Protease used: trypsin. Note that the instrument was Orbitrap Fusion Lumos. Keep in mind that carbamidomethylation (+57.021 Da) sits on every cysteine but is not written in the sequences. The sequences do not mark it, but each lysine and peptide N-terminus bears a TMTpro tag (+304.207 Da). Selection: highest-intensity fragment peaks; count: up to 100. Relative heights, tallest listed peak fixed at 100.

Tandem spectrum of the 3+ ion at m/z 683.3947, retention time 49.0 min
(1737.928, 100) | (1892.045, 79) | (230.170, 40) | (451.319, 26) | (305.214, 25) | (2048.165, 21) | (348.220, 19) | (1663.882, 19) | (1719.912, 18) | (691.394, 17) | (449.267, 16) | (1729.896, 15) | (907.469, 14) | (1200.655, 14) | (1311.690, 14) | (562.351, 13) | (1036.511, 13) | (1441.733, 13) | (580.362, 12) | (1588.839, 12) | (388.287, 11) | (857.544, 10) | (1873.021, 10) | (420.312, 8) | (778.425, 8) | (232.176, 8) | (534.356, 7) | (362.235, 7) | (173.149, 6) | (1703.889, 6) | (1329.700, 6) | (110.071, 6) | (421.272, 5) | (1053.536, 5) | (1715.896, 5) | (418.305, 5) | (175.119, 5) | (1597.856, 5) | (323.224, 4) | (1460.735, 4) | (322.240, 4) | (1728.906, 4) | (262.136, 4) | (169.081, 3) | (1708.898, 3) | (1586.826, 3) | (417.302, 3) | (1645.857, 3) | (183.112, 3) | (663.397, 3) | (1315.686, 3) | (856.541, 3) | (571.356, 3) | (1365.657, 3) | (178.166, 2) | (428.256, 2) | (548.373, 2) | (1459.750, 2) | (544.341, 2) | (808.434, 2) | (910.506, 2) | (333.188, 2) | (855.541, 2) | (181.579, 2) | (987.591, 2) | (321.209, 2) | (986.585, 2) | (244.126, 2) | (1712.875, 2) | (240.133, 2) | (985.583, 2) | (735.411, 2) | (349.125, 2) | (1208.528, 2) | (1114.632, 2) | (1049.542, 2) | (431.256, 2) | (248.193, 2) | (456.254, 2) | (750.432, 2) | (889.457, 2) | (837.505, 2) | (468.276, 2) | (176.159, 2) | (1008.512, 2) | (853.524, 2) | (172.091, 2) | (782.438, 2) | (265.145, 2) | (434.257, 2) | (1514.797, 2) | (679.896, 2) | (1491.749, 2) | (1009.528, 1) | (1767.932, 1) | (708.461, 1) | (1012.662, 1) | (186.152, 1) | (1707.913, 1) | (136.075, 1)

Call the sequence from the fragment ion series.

For precursor m/z 683.3947 and charge 3+: neutral mass 2047.162 Da.

y ions in order from the C-terminus, measured from water plus a proton (19.018):
y1 451.319: +432.301 = K(+304.21)
y2 580.362: +129.043 = E
y3 1012.662: +432.300 = K(+304.21)
Beyond the last y ion, up to the whole peptide (MH+): 1035.51 = a gap, not read here

b series, read from the N-terminus, beginning at a proton (1.007):
b1 362.235: +361.228 = G with the terminal +304.21
b2 449.267: +87.032 = S
b3 562.351: +113.084 = L/I
b4 691.394: +129.043 = E
b5 778.425: +87.031 = S
b6 907.469: +129.044 = E
b7 1036.511: +129.042 = E
b9 1597.856: +561.345 = a gap consistent with E + K(+304.21)
Last b ion to MH+ minus water: 432.30 = K(+304.21)

The match is the peptide GSIESEEKEK. Its calculated mass is 2047.162 Da. The mass differences alone cannot distinguish L from I.

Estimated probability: 99%
What each peak is:
y1: 451.319
y2: 580.362
y3: 1012.662
y4^2: 571.356
b1: 362.235
b2: 449.267
b3: 562.351
b4: 691.394
b5: 778.425
b6: 907.469
b7: 1036.511
b9: 1597.856
b2-18: 431.256
b3-18: 544.341
b6-18: 889.457
a2: 421.272
a3: 534.356
a4: 663.397
a5: 750.432
a7: 1008.512
precursor: 2048.165
tag ion: 305.214